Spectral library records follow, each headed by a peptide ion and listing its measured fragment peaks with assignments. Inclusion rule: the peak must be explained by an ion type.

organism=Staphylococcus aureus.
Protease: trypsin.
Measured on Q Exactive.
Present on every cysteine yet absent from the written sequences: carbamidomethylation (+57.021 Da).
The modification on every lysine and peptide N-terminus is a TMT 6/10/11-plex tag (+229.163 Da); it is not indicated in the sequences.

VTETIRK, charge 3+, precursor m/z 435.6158
102.055 9 imm E, 112.087 3 imm R-NH3, 230.170 100 tag ion, 258.179 3 y2-NH3^2, 301.244 15 a1,
329.239 25 b1, 376.276 47 y1, 412.276 3 b2-H2O, 430.286 16 b2, 515.351 21 y2-NH3,
531.334 6 a3, 559.329 27 b3, 628.434 8 y3-NH3, 632.382 3 a4, 642.366 7 b4-H2O,
645.462 3 y3, 660.377 19 b4, 729.484 4 y4-NH3, 746.509 13 y4, 929.563 4 b6,
976.600 9 y6
Posterior probability: 0.99

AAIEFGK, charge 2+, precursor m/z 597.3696
157.133 3 int AI-CO, 185.128 2 int AI, 230.170 100 tag ion, 243.134 1 int IE, 273.212 28 a1,
301.207 50 b1, 314.171 1 int AIE, 344.249 17 a2, 372.244 71 b2, 376.276 17 y1,
433.297 37 y2, 457.333 15 a3, 485.329 41 b3, 580.366 53 y3, 586.376 10 a4,
588.363 4 parent-H2O^2, 614.371 61 b4, 691.398 7 y4-H2O, 709.408 48 y4, 733.445 6 a5,
761.439 20 b5, 818.461 9 b6, 822.492 27 y5, 893.529 35 y6
Posterior probability: 0.99

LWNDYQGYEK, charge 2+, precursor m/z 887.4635
136.075 4 imm Y, 159.092 4 imm W, 230.170 100 tag ion, 315.259 24 a1, 343.254 43 b1,
376.276 37 y1, 487.308 8 y2-H2O, 501.339 5 a2, 505.319 13 y2, 529.334 13 b2,
643.375 7 b3, 668.382 7 y3, 725.403 24 y4, 758.404 43 b4, 836.438 5 y5-NH3,
853.462 8 y5, 921.467 7 b5, 1016.526 20 y6, 1049.522 7 b6, 1106.546 5 b7,
1131.552 5 y7, 1245.590 7 y8, 1269.613 3 b8, 1431.676 6 y9
Posterior probability: 0.99

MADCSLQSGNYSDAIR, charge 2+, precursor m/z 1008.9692
136.076 7 imm Y, 157.133 6 int AI-CO, 158.092 6 y1-NH3, 175.119 54 y1, 185.128 4 int AI,
230.170 72 tag ion, 271.176 7 y2-NH3, 274.103 4 int SDA, 288.202 5 y2, 333.215 25 a1,
342.213 4 y3-NH3, 359.240 100 y3, 361.210 46 b1, 404.252 9 a2, 432.247 21 b2,
457.241 4 y4-NH3, 474.266 7 y4, 547.274 88 b3, 561.299 8 y5, 679.310 9 a4,
707.303 17 b4, 724.362 7 y6, 766.341 12 a5, 776.325 6 b5-H2O, 794.337 33 b5,
821.380 4 y7-NH3, 838.404 4 y7, 879.425 12 a6, 889.411 4 b6-H2O, 895.427 13 y8,
907.420 30 b6, 982.458 26 y9, 1035.479 36 b7, 1092.506 4 y10-H2O, 1104.502 4 b8-H2O,
1110.517 17 y10, 1122.510 11 b8, 1179.530 6 b9, 1223.599 14 y11, 1293.577 14 b10,
1310.631 15 y12, 1428.642 4 a11, 1456.643 5 b11, 1470.662 59 y13, 1585.689 17 y14,
1641.666 3 b13-NH3, 1656.728 28 y15, 1658.697 22 b13, 1729.739 5 b14
Posterior probability: 0.99